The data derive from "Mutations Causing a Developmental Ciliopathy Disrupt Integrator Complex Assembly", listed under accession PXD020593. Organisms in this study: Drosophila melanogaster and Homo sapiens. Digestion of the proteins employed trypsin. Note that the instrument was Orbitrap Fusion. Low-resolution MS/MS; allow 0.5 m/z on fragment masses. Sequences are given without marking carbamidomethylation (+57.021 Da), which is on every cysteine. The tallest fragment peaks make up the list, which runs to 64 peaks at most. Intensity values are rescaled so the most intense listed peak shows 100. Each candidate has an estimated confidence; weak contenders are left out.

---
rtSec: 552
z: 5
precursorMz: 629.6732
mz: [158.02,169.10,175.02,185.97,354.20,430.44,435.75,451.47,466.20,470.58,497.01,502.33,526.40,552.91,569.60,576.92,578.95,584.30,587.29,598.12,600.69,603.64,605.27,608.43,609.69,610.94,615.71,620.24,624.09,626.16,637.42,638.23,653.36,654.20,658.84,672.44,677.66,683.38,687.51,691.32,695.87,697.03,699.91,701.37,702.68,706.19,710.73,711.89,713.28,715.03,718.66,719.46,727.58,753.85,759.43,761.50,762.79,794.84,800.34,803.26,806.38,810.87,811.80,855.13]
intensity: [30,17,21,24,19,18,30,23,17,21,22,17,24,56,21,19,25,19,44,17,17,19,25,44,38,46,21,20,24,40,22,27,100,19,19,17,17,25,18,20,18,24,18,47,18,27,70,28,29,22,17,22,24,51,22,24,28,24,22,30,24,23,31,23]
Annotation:
158.02,a2+ or y1-NH3+
169.10,b2-NH3+
175.02,y1+
185.97,b2+
552.91,y9++
608.43,y16+++
653.36,y11++
811.80,y14++
Proposed sequence: NASNQM(ox)HVHDTASNDSNSNTNSIDRENR
Confidence: probable
Modified residues: oxidation on M6
Molecular formula: C119H190N46O53S
Explained intensity: 19%
Bonds covered: 6 of 27
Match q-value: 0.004
Source protein: E3 ubiquitin-protein ligase RING1 (Sce, Q9VB08)
Species: Drosophila melanogaster
Neutral mass: 3143.330 Da
Stretches of unproven order: N1-A2, S3-A12, S13-N14, D15-N17, S18-N19, T20-N27